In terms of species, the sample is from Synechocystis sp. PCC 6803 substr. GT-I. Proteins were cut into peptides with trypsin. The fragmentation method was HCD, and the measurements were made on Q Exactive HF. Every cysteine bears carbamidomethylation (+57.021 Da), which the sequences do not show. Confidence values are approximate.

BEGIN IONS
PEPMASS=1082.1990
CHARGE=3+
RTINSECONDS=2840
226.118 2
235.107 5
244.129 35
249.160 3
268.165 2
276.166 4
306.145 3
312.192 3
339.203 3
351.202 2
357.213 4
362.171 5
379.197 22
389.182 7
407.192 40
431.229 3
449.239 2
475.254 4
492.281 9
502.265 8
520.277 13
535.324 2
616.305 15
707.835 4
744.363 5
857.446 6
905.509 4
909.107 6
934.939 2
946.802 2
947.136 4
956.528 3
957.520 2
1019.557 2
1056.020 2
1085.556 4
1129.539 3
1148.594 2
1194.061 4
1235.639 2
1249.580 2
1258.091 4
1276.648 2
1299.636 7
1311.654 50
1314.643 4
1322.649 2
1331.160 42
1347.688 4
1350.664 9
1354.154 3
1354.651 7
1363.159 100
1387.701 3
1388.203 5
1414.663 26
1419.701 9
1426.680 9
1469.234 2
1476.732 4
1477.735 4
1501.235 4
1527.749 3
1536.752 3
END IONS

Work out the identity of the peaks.
226.118	b3-18
235.107	int AY
244.129	b3
276.166	y2
306.145	int AAY
339.203	int PIQ
379.197	a4
389.182	b4-18
407.192	b4
492.281	a5
502.265	b5-18
520.277	b5
616.305	y5
744.363	y6
857.446	y7
1056.020	y18^2+
1085.556	y9
1129.539	y19^2+
1194.061	y20^2+
1249.580	y21-17^2+
1258.091	y21^2+
1311.654	y11
1314.643	y22^2+
1331.160	y23-64^2+
1354.154	y23-18^2+
1354.651	y23-18^2+ M+1
1363.159	y23^2+
1387.701	y24-64^2+
1388.203	y24-64^2+ M+1
1419.701	y24^2+
1426.680	y12
1469.234	y25-64^2+
1501.235	y25^2+
1527.749	y26-18^2+
1536.752	y26^2+

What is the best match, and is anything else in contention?
TAAYIPIQEM(+15.99)SINRVDDPEEVLQPNETR
Certainty: 0.99

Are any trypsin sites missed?
1 found, after R14.

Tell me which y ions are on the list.
y2, y5, y6, y7, y9, y11, y12, y18, y19, y20, y21, y22, y23, y24, y25 and y26.

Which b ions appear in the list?
b3, b4 and b5.